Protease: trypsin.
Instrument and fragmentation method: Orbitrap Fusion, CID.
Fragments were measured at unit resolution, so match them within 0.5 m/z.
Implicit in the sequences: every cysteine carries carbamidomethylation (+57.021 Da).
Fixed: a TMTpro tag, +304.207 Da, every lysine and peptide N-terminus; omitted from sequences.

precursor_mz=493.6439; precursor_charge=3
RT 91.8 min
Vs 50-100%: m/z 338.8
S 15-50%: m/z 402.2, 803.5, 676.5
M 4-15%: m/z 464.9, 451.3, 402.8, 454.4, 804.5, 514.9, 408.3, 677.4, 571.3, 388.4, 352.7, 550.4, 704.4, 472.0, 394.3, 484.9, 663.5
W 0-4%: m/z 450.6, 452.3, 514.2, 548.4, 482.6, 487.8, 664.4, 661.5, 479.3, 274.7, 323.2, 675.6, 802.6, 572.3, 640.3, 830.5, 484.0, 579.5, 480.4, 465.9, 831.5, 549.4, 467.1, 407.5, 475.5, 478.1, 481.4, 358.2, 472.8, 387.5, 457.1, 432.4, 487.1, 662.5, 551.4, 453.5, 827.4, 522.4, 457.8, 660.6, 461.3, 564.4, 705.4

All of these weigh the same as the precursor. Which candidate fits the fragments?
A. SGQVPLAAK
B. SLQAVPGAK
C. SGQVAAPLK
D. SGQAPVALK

Choose B, SLQAVPGAK.

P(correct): 0.99
Assignments:
y4++ 338.8
b4++ 352.7
y5++ 388.4
b5++ 402.2
y1 451.3
y1 13C 452.3
b8++ 514.9
y3 579.5
y4 676.5
y4 13C 677.4
b4 704.4
b4 13C 705.4
b5 803.5
b5 13C 804.5